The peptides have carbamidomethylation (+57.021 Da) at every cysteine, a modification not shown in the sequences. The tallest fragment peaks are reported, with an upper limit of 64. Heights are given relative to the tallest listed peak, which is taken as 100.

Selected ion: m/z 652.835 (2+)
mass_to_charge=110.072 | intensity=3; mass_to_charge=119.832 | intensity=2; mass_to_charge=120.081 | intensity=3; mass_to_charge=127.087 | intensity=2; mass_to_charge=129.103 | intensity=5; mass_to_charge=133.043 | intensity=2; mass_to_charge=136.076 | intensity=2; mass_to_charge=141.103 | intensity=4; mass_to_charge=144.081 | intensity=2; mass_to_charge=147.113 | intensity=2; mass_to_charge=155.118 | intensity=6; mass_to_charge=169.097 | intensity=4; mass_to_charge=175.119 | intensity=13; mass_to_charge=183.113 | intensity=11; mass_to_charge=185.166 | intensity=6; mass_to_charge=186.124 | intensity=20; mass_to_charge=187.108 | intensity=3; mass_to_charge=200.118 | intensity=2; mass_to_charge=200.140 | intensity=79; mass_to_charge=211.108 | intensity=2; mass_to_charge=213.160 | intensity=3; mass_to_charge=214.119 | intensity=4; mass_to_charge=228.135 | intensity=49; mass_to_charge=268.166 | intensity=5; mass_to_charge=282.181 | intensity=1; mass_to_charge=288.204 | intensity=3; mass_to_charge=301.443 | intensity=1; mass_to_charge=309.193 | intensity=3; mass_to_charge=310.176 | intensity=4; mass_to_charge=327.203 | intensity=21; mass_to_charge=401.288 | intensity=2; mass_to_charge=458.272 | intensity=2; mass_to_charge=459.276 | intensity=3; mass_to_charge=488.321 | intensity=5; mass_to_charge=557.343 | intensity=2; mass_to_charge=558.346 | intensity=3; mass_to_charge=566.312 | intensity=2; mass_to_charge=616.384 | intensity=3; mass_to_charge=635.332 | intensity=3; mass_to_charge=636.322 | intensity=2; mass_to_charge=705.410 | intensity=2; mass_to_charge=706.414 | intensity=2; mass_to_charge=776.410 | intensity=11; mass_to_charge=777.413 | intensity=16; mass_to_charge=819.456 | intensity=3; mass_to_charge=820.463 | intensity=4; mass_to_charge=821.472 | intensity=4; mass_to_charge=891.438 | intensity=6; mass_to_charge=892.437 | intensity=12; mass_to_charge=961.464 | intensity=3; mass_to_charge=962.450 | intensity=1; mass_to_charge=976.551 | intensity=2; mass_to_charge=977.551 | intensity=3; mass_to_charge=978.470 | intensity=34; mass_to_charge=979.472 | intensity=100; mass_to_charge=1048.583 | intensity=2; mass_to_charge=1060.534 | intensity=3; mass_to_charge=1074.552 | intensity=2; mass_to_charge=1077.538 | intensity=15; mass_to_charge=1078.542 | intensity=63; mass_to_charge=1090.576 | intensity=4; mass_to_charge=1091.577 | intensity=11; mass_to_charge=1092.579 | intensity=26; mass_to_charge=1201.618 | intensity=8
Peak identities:
133.043  immonium C(cam)
175.119  y1+
200.140  a2+
211.108  b2-NH3+
228.135  b2+
288.204  y2+
309.193  b3-H2O+
310.176  b3-NH3+
327.203  b3+
401.288  y3+
488.321  y4+
616.384  y5+
776.410  y6+
891.438  y7+
978.470  y8+
1077.538  y9+
Likeliest peptide: NLVSDCQSLIR
Estimated confidence: 99%
Could also be: none
Modified residues: only the fixed ones; Elemental formula: C53H93N17O19S; Backbone bonds with an ion: 9 of 10; Measured neutral mass: 1303.655 Da; Residues the ladder does not order: N1-L2

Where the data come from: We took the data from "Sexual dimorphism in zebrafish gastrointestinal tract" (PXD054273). In terms of species, the sample is from Danio rerio. Conditions of this sample: material: gastrointestinal tract. The proteins had been digested by trypsin. The instrument was Q Exactive HF, and the fragmentation method was HCD.